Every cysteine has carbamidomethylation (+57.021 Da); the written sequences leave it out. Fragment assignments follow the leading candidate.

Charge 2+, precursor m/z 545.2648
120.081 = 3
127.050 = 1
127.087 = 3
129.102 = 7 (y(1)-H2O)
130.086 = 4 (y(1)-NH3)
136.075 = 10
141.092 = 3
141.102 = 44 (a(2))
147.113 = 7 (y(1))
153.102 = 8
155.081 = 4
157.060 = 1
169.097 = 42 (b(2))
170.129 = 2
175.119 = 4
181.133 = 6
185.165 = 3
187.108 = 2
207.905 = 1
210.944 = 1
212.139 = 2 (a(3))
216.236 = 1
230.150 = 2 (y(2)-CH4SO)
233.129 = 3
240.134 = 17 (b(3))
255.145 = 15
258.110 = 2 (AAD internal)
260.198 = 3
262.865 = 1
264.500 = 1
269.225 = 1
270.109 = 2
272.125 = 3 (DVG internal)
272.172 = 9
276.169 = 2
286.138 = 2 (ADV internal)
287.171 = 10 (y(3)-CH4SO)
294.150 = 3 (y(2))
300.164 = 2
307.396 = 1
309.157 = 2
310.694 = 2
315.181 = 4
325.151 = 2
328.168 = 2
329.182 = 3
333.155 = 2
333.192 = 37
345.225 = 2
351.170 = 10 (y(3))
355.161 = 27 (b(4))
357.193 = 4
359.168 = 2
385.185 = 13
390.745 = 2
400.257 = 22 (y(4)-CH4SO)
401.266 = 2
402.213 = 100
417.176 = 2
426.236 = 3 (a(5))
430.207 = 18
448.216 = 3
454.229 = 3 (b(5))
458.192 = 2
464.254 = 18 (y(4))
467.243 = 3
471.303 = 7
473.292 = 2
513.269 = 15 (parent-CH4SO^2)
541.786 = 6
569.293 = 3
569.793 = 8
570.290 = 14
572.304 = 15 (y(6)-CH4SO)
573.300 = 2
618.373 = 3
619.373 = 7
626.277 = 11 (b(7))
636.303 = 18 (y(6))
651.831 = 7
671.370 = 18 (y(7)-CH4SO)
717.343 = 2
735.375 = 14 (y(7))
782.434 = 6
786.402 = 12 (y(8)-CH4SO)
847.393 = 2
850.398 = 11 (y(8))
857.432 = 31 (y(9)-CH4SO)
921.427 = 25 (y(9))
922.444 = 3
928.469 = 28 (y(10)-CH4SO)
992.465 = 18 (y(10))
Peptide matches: {"PAADVGDIGM[Oxidation]K": "very high, 99%"}
PTMs: oxidation on M10; Share of listed intensity explained: 54%; Bonds covered: 9 of 10; Precursor neutral mass: 1088.515 Da

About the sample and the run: The sample material stems from Homo sapiens. Digestion: trypsin. Fragmentation was carried out by HCD.